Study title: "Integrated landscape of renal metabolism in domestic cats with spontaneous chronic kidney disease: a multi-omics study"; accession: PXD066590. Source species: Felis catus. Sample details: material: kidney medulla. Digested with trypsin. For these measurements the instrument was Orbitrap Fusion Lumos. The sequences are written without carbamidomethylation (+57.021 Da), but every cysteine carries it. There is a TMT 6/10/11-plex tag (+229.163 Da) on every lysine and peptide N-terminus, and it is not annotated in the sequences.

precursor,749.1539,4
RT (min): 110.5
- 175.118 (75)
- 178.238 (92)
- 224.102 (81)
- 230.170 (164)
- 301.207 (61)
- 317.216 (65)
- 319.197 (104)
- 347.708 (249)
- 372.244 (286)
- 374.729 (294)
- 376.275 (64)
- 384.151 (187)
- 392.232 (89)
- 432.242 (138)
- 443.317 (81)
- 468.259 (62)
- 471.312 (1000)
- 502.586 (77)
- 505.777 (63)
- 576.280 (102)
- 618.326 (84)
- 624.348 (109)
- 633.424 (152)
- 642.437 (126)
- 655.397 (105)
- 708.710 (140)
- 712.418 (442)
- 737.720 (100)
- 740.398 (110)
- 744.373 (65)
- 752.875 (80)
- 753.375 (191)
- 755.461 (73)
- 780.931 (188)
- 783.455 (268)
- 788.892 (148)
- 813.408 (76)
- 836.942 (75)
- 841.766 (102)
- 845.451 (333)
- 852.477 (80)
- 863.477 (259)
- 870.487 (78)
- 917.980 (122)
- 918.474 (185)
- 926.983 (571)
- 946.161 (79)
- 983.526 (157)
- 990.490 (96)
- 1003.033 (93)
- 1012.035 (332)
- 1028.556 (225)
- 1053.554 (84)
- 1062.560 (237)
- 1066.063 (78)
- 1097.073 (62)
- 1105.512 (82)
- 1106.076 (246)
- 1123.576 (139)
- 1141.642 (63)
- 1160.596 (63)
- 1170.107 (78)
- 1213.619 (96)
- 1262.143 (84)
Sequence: AAVPSGASTGIYEALELRDN[+0.9840]DKTR
How sure: secure, 99%
Calculated monoisotopic mass: 2992.5871 Da
Error: -0.2 ppm
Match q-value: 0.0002
Protein's organism: Felis catus
Precursor neutral mass: 2992.586 Da
Order not fixed by the main ion series: A14-E16, L17-D19, K22-T23
Fragment ions: y1+ (175.118), whole tag (230.170), b1+ (301.207), y3++ (317.216), b2+ (372.244), y4++ (374.729), y5++ (432.242), a3+ (443.317), b3+ (471.312), y13+++ (618.326), y8++ (624.348), y3+ (633.424), b5+ (655.397), y16+++ (708.710), b6+ (712.418), y17+++ (737.720), a7+ (755.461), y11++ (780.931), b7+ (783.455), y12-NH3++ (836.942), y21+++ (841.766), y12++ (845.451), b8-H2O+ (852.477), y5+ (863.477), b8+ (870.487), y13-H2O++ (917.980), y13-NH3++ (918.474), y13++ (926.983), y14++ (983.526), y15-H2O++ (1003.033), y15++ (1012.035), b10+ (1028.556), y16-H2O++ (1053.554), y16++ (1062.560), b19++ (1066.063), y17-H2O++ (1097.073), y17++ (1106.076), b20++ (1123.576), b11+ (1141.642), y19++ (1170.107), y20++ (1213.619), y21++ (1262.143)